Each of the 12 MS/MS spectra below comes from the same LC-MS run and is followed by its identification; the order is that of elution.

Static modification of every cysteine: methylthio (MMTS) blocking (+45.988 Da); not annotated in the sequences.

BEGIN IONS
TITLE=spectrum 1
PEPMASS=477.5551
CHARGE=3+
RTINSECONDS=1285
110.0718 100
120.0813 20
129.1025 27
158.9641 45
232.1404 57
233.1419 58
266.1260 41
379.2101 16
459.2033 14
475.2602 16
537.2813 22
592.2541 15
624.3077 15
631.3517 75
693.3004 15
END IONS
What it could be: {"HQLTGSNTDSNEK": "confident, 99%"}
Formula: C56H91N19O25
Theoretical neutral mass: 1429.6433 Da
Precursor error: +0.1 ppm
Intensity explained: 47%
Residues the ladder does not order: H1-Q2, T4-G5, D9-K13
Fragment ions: {"immonium H": 110.07, "y1-H2O+": 129.10, "b2+": 266.13, "b3+": 379.21, "b5+": 537.28, "y5+": 592.25, "b6+": 624.31, "y6+": 693.30}

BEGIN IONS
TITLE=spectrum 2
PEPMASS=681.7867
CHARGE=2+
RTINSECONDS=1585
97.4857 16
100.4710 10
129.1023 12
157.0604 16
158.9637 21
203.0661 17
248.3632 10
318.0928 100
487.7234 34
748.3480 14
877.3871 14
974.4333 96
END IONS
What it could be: {"SDDAPEEQNTEK": "fairly confident, 90%"}
Formula: C53H83N15O27
Theoretical neutral mass: 1361.5583 Da
Precursor error: +0.4 ppm
Intensity explained: 80%
Residues the ladder does not order: S1-D2, E7-K12
Fragment ions: {"y1-H2O+": 129.10, "b2+": 203.07, "b3+": 318.09, "y8++": 487.72, "y6+": 748.35, "y7+": 877.39, "y8+": 974.43}

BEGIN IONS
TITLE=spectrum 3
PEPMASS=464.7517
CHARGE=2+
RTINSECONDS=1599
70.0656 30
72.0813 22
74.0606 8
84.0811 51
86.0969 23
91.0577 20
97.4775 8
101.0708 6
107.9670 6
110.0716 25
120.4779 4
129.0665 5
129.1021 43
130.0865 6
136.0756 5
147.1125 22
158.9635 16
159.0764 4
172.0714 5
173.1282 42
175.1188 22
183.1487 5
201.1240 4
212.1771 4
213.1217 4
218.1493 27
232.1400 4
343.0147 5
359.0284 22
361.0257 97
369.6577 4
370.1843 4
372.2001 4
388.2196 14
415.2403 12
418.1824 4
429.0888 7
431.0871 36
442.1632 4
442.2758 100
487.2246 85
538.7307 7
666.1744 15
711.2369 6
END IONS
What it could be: {"GASRDPGLR": "fairly confident, 90%"}
Formula: C37H65N15O13
Theoretical neutral mass: 927.4886 Da
Precursor error: +0.2 ppm
Intensity explained: 32%
Residues the ladder does not order: G1-A2, S3-R4, P6-L8
Fragment ions: {"immonium P": 70.07, "immonium L/I": 86.10, "a2+": 101.07, "b2+": 129.07, "y1+": 175.12, "b4+": 372.20, "y4+": 442.28, "b5+": 487.22}

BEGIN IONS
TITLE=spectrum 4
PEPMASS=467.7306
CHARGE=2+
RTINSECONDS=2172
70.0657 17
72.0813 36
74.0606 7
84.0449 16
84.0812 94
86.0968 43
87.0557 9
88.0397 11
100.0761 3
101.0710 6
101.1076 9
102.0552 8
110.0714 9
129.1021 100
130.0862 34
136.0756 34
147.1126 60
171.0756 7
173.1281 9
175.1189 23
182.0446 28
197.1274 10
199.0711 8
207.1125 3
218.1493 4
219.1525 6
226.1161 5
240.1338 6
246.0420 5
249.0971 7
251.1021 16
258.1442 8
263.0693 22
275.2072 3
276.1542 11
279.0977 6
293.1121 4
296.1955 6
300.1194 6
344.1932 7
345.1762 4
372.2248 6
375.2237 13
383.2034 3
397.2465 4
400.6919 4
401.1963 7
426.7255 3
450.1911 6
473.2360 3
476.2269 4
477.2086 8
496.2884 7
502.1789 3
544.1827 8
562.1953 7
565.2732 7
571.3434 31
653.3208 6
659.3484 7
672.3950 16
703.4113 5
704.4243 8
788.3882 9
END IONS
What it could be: {"DM[Oxidation]TPVVEK": "confident, 99%"}
Formula: C39H67N9O15S
Theoretical neutral mass: 933.4477 Da
Precursor error: -1.2 ppm
Intensity explained: 58%
Residues the ladder does not order: D1-M2, P4-V5
Fragment ions: {"immonium P": 70.07, "immonium V": 72.08, "immonium T": 74.06, "immonium E-H2O": 84.04, "immonium K-NH3": 84.08, "a1+": 88.04, "immonium K": 101.11, "immonium E": 102.06, "y1-H2O+": 129.10, "y1-NH3+": 130.09, "y1+": 147.11, "b2-CH4SO+": 199.07, "y2-H2O+": 258.14, "b2+": 263.07, "y2+": 276.15, "int. PVV": 296.20, "b3-CH4SO+": 300.12, "y3+": 375.22, "int. TPVV": 397.25, "y5+": 571.34, "y6+": 672.40}

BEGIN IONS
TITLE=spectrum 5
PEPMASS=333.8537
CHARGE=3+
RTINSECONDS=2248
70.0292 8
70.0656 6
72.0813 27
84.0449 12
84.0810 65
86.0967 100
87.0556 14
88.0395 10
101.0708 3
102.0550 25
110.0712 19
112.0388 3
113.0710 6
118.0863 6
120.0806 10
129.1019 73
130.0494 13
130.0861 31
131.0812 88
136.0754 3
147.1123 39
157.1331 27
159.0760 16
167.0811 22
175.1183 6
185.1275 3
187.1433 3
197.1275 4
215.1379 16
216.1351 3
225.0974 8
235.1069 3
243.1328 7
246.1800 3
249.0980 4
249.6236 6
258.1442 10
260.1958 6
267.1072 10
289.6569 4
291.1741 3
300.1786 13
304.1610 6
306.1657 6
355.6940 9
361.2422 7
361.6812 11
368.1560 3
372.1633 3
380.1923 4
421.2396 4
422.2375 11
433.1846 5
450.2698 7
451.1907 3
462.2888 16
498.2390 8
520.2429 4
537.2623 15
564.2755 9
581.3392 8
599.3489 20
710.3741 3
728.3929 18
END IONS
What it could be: {"SAIEHTTLK": "confident, 99%"}
Formula: C43H74N12O15
Theoretical neutral mass: 998.5397 Da
Precursor error: -0.4 ppm
Intensity explained: 72%
Residues the ladder does not order: S1-A2
Fragment ions: {"immonium E-H2O": 84.04, "immonium K-NH3": 84.08, "immonium L/I": 86.10, "immonium E": 102.06, "immonium H": 110.07, "y1-H2O+": 129.10, "y1-NH3+": 130.09, "a2+": 131.08, "y1+": 147.11, "int. AI-CO": 157.13, "b2+": 159.08, "int. AI": 185.13, "int. TL-CO": 187.14, "int. TL-H2O": 197.13, "int. TL": 215.14, "int. IE": 243.13, "int. EH-H2O": 249.10, "y2+": 260.20, "int. EH": 267.11, "y5-H2O++": 291.17, "y5++": 300.18, "y6-H2O++": 355.69, "y3+": 361.24, "int. EHT": 368.16, "int. IEH": 380.19, "y7++": 421.24, "y4+": 462.29, "y5-H2O+": 581.34, "y5+": 599.35, "y6-H2O+": 710.37, "y6+": 728.39}

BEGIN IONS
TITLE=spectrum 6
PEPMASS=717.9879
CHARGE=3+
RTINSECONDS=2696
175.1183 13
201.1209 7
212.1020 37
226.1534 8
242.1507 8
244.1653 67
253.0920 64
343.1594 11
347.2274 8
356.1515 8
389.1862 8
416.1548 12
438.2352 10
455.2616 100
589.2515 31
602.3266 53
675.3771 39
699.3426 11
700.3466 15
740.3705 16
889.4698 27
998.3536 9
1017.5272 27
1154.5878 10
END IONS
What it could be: {"DHYSHENDHQDVSQLATR": "fairly confident, 90%"}
Formula: C88H130N30O34
Theoretical neutral mass: 2150.9366 Da
Precursor error: +2.5 ppm
Intensity explained: 35%
Residues the ladder does not order: D1-H2, S4-D8, D11-V12, S13-T17
Fragment ions: {"y1+": 175.12, "b2+": 253.09, "int. QDV": 343.16, "b3+": 416.15, "y6+": 675.38, "y8+": 889.47, "b8+": 998.35, "y9+": 1017.53, "y10+": 1154.59}

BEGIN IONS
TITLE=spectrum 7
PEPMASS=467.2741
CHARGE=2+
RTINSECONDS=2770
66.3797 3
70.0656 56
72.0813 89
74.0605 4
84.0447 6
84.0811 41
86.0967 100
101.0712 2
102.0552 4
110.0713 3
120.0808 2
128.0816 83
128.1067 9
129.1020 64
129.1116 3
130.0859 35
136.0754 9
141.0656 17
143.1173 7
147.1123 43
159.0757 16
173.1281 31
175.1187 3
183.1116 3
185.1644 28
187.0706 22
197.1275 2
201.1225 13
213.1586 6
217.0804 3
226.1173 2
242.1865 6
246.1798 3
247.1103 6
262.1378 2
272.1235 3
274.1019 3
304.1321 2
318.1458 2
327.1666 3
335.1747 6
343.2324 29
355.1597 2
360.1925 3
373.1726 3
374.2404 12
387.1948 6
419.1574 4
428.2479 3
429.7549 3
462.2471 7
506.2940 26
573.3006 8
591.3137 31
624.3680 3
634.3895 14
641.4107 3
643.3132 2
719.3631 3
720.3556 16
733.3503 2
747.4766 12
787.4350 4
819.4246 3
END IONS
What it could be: {"GEIKYPVK": "confident, 99%"}
Formula: C44H72N10O12
Theoretical neutral mass: 932.5331 Da
Precursor error: +0.6 ppm
Intensity explained: 68%
Residues the ladder does not order: G1-E2
Fragment ions: {"immonium P": 70.07, "immonium V": 72.08, "immonium E-H2O": 84.04, "immonium K-NH3": 84.08, "immonium L/I": 86.10, "immonium E": 102.06, "y1-H2O+": 129.10, "y1-NH3+": 130.09, "immonium Y": 136.08, "y1+": 147.11, "a2+": 159.08, "b2+": 187.07, "int. PV": 197.13, "int. IK": 242.19, "y2+": 246.18, "y3+": 343.23, "int. YPV": 360.19, "y6++": 374.24, "b4+": 428.25, "y7-H2O++": 429.75, "y4+": 506.29, "b5-H2O+": 573.30, "b5+": 591.31, "y5+": 634.39, "y6+": 747.48, "b7+": 787.44}

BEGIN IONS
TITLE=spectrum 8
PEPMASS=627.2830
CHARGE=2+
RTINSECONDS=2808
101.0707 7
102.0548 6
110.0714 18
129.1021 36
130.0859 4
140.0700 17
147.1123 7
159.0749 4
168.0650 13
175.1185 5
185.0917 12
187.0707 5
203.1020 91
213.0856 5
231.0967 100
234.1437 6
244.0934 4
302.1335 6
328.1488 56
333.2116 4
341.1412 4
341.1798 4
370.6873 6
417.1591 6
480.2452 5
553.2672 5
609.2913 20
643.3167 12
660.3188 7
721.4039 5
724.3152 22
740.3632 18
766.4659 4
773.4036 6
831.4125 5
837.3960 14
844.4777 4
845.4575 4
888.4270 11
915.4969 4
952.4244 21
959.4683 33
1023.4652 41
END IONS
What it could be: {"TEADIDEM[Oxidation]VSK": "confident, 99%"}
Formula: C50H84N12O23S
Theoretical neutral mass: 1252.5493 Da
Precursor error: +1.7 ppm
Intensity explained: 69%
Residues the ladder does not order: T1-E2
Fragment ions: {"immonium E": 102.05, "y1-H2O+": 129.10, "y1-NH3+": 130.09, "y1+": 147.11, "int. AD-CO": 159.07, "int. AD": 187.07, "a2+": 203.10, "b2-H2O+": 213.09, "b2+": 231.10, "y2+": 234.14, "b3+": 302.13, "y3+": 333.21, "b4+": 417.16, "y4+": 480.25, "y5+": 609.29, "y6-CH4SO+": 660.32, "y6+": 724.32, "y7-CH4SO+": 773.40, "y7+": 837.40, "y8-CH4SO+": 888.43, "y8+": 952.42, "y9-CH4SO+": 959.47, "y9+": 1023.47}

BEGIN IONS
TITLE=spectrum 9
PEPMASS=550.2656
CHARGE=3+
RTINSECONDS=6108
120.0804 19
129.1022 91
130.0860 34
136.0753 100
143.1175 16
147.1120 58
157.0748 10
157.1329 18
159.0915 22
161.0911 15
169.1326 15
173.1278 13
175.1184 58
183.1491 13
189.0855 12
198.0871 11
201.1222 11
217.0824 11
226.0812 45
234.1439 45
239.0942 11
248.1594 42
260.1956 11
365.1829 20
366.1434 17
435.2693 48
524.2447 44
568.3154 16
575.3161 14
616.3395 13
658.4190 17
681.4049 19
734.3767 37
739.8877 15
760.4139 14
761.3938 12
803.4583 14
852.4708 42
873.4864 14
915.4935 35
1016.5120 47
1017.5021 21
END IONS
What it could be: {"TSEDSIGDYLNGHIK": "fairly confident, 90%"}
Formula: C70H109N19O27
Theoretical neutral mass: 1647.7740 Da
Precursor error: +0.6 ppm
Intensity explained: 35%
Residues the ladder does not order: T1-S2, E3-I6, G7-Y9, N11-H13
Fragment ions: {"y1-H2O+": 129.10, "y1-NH3+": 130.09, "immonium Y": 136.08, "y1+": 147.11, "a2+": 161.09, "b2+": 189.09, "y2+": 260.20, "y5+": 568.32, "y6+": 681.40, "y9+": 1016.51}

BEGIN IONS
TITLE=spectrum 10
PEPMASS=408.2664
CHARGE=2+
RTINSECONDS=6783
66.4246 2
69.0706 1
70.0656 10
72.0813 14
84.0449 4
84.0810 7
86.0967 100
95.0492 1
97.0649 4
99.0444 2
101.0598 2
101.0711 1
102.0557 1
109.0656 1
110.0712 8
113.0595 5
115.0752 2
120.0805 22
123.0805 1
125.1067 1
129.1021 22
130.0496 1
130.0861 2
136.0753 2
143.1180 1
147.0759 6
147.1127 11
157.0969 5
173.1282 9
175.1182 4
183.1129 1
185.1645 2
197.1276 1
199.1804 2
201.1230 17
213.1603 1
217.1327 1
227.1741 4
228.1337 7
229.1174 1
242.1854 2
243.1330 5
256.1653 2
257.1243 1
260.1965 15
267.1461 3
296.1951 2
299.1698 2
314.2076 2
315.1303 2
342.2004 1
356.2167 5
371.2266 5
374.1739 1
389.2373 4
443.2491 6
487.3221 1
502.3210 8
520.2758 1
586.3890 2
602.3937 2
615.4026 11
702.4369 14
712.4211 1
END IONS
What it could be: {"LSLLEIK": "confident, 99%"}
Formula: C38H70N8O11
Theoretical neutral mass: 814.5164 Da
Precursor error: +2.3 ppm
Intensity explained: 67%
Residues the ladder does not order: none
Fragment ions: {"immonium E-H2O": 84.04, "immonium K-NH3": 84.08, "immonium L/I": 86.10, "immonium E": 102.06, "y1-H2O+": 129.10, "y1-NH3+": 130.09, "y1+": 147.11, "a2+": 173.13, "b2-H2O+": 183.11, "int. LL-CO": 199.18, "b2+": 201.12, "int. LL": 227.17, "y2-H2O+": 242.19, "int. LE": 243.13, "y2+": 260.20, "b3-H2O+": 296.20, "b3+": 314.21, "int. LLE": 356.22, "y3-H2O+": 371.23, "y3+": 389.24, "int. SLLE": 443.25, "y4+": 502.32, "y5+": 615.40, "y6+": 702.44}

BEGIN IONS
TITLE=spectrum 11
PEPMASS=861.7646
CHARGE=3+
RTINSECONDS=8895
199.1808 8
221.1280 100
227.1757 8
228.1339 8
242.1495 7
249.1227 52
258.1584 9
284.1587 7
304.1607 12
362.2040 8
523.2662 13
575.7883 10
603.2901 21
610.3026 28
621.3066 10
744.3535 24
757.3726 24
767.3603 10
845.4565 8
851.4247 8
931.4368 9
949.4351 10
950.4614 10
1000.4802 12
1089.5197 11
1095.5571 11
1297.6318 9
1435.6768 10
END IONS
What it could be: {"TFLSQLNVFNKENYQFSSSTTK": "fairly confident, 90%"}
Formula: C116H175N29O38
Theoretical neutral mass: 2582.2653 Da
Precursor error: +2.6 ppm
Intensity explained: 55%
Residues the ladder does not order: T1-F2, S4-F9, N10-Q15, S18-K22
Fragment ions: {"a2+": 221.13, "int. LN": 228.13, "int. QL": 242.15, "b2+": 249.12, "b3+": 362.20, "y5+": 523.27, "y6+": 610.30, "y7+": 757.37, "y13++": 767.36}

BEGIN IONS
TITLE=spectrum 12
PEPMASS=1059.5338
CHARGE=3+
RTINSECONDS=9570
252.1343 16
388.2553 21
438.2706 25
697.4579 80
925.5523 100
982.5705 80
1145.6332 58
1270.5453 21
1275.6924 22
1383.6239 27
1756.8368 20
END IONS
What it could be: {"GTTLINSSHDDELSTLAFEYGPMPLVQIK": "fairly confident, 90%"}
Formula: C141H222N34O47S
Theoretical neutral mass: 3175.5747 Da
Precursor error: +1.5 ppm
Intensity explained: 88%
Residues the ladder does not order: G1-E12, S14-E19, P22-M23, P24-V26, Q27-K29
Fragment ions: {"y3+": 388.26, "int. PLVQ": 438.27, "y6+": 697.46, "y8+": 925.55, "y9+": 982.57, "y10+": 1145.63, "b12+": 1270.55, "b13+": 1383.62}

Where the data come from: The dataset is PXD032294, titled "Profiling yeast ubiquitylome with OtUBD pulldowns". Material from Saccharomyces cerevisiae was analysed. Conditions of this sample: material: whole cell lysate, affinity pulldown eluate; medium: YPD; time: mid-exponential phase. Cleaved with trypsin. The instrument used was Q Exactive.